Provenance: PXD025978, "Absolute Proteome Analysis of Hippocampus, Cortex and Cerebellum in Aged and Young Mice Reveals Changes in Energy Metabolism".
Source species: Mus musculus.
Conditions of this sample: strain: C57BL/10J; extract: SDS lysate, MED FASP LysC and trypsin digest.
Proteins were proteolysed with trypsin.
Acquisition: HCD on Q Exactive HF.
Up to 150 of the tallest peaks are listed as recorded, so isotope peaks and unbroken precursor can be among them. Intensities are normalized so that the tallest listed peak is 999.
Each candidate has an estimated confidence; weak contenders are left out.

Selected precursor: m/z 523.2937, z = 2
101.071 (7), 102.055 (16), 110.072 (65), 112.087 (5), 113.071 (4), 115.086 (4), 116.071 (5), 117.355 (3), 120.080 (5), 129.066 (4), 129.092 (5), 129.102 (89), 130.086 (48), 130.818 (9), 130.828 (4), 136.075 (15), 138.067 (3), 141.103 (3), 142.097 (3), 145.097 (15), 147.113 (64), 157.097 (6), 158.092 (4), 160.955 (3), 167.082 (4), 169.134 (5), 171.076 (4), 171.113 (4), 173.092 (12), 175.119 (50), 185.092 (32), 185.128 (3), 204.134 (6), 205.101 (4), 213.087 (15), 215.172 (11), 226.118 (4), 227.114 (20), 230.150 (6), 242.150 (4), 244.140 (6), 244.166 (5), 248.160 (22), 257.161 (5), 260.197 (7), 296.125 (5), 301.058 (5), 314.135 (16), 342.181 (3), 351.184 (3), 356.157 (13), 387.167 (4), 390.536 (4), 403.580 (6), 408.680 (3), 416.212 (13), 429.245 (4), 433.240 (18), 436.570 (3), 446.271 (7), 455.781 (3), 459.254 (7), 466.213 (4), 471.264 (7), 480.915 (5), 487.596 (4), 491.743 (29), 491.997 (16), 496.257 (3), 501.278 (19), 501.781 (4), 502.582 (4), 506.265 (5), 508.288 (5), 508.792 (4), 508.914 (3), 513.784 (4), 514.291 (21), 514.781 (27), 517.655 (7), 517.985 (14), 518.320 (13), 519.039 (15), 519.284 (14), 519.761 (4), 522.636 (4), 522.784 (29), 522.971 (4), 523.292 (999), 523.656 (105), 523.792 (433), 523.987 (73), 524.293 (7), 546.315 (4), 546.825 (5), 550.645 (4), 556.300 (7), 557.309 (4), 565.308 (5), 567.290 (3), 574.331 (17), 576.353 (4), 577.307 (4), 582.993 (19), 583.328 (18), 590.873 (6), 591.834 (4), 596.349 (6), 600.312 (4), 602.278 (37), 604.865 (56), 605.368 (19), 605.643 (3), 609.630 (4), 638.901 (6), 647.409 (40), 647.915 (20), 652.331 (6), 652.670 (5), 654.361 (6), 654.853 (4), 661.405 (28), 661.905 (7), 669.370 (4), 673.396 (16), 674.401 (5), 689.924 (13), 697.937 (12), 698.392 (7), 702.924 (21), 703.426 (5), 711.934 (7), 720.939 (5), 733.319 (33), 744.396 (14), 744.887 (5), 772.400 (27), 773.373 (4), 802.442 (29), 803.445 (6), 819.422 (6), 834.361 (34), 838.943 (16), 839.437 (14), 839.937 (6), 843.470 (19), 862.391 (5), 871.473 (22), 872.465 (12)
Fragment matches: 175.119 [y1], 446.271 [y4], 574.331 [y5], 673.396 [y6], 802.442 [y7], 244.140 [b2], 600.312 [b5], 351.184 [b6^2], 772.400 [b7], 871.473 [b8], 158.092 [y1-17], 257.161 [y2-17], 429.245 [y4-17], 471.264 [y8-17^2], 227.114 [b2-17], 356.157 [b3-17], 342.181 [b6-18^2], 744.396 [a7], 843.470 [a8], 514.291 [prec-18^2], 514.781 [prec-17^2], 523.292 [prec^2], 101.071 [Imm-Q], 102.055 [Imm-E], 112.087 [Imm-R-17], 523.792 [prec^2+i], 524.293 [prec^2+2i], 674.401 [y6+i], 803.445 [y7+i]
Candidates, best first:
1. SREVQTAVR [99%]
Mods: none
Chemical formula: C42H76N16O15
Calculated mass: 1044.5676 Da
Precursor mass error: +5.0 ppm
Cleavages seen: 7 of 8
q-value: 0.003
Measured neutral mass: 1044.573 Da
Peptide ends: one end was not made by the enzyme
Residues the ladder does not order: S1-R2